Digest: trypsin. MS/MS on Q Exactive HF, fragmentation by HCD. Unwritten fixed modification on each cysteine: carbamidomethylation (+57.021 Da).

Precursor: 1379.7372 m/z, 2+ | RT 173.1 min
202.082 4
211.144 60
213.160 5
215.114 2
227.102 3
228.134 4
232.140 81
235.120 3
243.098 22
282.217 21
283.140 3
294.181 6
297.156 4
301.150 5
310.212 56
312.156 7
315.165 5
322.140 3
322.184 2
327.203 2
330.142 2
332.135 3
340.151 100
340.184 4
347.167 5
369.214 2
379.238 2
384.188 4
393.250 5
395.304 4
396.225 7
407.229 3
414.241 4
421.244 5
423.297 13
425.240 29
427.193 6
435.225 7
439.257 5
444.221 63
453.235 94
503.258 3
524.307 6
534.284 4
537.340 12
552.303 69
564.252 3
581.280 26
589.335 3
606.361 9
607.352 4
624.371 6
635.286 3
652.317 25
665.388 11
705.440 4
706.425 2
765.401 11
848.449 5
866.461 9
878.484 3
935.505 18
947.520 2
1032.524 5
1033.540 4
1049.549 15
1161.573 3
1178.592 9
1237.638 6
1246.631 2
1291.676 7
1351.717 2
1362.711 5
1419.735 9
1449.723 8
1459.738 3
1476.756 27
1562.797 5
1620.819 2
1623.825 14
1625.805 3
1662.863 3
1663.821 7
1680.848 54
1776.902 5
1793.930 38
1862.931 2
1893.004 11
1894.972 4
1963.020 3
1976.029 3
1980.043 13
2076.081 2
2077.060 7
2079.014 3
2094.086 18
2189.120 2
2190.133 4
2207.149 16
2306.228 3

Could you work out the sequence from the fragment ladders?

Precursor: m/z 1379.7372; charge: 2+; neutral mass: 2757.460 Da.

y ladder from the C-terminus, baseline water + proton = 19.018:
y2 232.140: +213.122 = a gap that fits G + R, or N + V (order open)
y3 347.167: +115.027 = D
y4 444.221: +97.054 = P
y5 581.280: +137.059 = H
y6 652.317: +71.037 = A
y7 765.401: +113.084 = L/I
y8 878.484: +113.083 = L/I
y9 935.505: +57.021 = G
y10 1049.549: +114.044 = N
y11 1178.592: +129.043 = E
y12 1291.676: +113.084 = L/I
y13 1362.711: +71.035 = A
y14 1419.735: +57.024 = G
y15 1476.756: +57.021 = G
y16 1623.825: +147.069 = F
y17 1680.848: +57.023 = G
y18 1793.930: +113.082 = L/I
y19 1893.004: +99.074 = V
y20 1980.043: +87.039 = S
y21 2094.086: +114.043 = N
y23 2306.228: +212.142 = a gap that fits L/I + V (order open)
From: last y ion; to: whole peptide (MH+); difference: 452.24 = a stretch of undetermined residues

b series, read from the N-terminus, starting from a proton (1.007):
b2 243.098: +242.091 = a gap that fits N + Q (order open)
b3 340.151: +97.053 = P
b4 453.235: +113.084 = L/I
b5 552.303: +99.068 = V
b6 665.388: +113.085 = L/I
b8 866.461: +201.073 = a gap that fits N + S (order open)

These singly charged ions give only part of the sequence: {242.091}PLVLNSVLGFGGALENGLLAHPD{213.122}. L stands for leucine or isoleucine, which have the same mass.

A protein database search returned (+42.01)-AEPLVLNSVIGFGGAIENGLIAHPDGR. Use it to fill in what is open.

Gap 242.091 -> (+42.01)-AE (242.090)
Gap 213.122 -> GR (213.123)
Peptide mass: 2757.445 Da (calculated).

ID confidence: 0.99
Ions assigned:
b3: 340.151
b4: 453.235
y2: 232.140
b5: 552.303
y4: 444.221
internal-PL: 211.144
internal-PLV: 310.212
y17: 1680.848
y18: 1793.930
a4: 425.240
y15: 1476.756
y5: 581.280
y6: 652.317
b2: 243.098
y9: 935.505
y21: 2094.086
y22: 2207.149
y10: 1049.549
y16: 1623.825
internal-PLVL: 423.297
y20: 1980.043
internal-PLVLN: 537.340
y19: 1893.004
y7: 765.401
b6: 665.388
b8: 866.461
y11: 1178.592
y14: 1419.735
y17-17: 1663.821
a3: 312.156
y12: 1291.676
y21-17: 2077.060
b4-18: 435.225
internal-PLVLNS: 624.371
y4-17: 427.193
a5: 524.307
b8-18: 848.449
internal-LNS: 315.165
y18-17: 1776.902
internal-EPLV: 439.257
y10-17: 1032.524
y3: 347.167
y13: 1362.711
internal-LV: 213.160
internal-NSV: 301.150
internal-LNS-18: 297.156
y22-17: 2190.133
internal-EPL: 340.184
internal-LN: 228.134
internal-NS: 202.082
y5-17: 564.252
y23: 2306.228
internal-EP: 227.102
internal-HP: 235.120
y15-17: 1459.738
y8: 878.484
b3-18: 322.140
y20-17: 1963.020
y11-17: 1161.573
internal-NSV-18: 283.140
y6-17: 635.286
y3-17: 330.142
internal-VLN: 327.203
b9-18: 947.520
y21-18: 2076.081
y2-17: 215.114